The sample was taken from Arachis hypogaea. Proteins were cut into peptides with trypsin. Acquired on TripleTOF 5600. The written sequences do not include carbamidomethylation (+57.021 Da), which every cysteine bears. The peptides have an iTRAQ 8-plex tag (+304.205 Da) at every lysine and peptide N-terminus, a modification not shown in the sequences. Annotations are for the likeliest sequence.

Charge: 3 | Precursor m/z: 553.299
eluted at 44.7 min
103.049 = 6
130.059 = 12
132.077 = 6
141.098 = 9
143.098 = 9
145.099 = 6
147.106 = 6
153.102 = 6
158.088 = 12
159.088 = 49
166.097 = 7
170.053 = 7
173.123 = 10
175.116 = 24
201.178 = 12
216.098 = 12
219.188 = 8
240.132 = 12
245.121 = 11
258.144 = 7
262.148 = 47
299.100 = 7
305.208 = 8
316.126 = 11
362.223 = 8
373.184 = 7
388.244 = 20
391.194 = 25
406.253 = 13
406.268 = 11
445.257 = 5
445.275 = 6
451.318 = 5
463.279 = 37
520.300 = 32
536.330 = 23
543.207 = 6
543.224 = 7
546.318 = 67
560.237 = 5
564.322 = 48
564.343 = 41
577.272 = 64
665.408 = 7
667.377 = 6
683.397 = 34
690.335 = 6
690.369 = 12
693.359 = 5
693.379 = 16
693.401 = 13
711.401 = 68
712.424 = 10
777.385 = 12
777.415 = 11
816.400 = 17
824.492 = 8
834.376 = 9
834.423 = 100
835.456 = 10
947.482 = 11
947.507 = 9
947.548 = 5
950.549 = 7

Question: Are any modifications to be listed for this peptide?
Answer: No, there is none to report.

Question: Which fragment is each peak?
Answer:
834.423,y7
711.401,b4
546.318,b3-18
577.272,y4
564.322,b3
262.148,y2
463.279,b2
391.194,y3
175.116,y1
536.330,a3
816.400,y7-18
693.379,b4-18
690.369,y5
777.385,y6
406.268,b1
245.121,y2-17
947.507,y8
824.492,b5
258.144,int LGS
373.184,y3-18
445.275,b2-18
560.237,y4-17

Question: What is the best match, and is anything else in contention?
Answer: TGTFLGSLWESR (prob. 0.99)

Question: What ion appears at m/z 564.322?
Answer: The m/z 564.322 peak is b3, meaning the first 3 residues (TGT), charge 1+.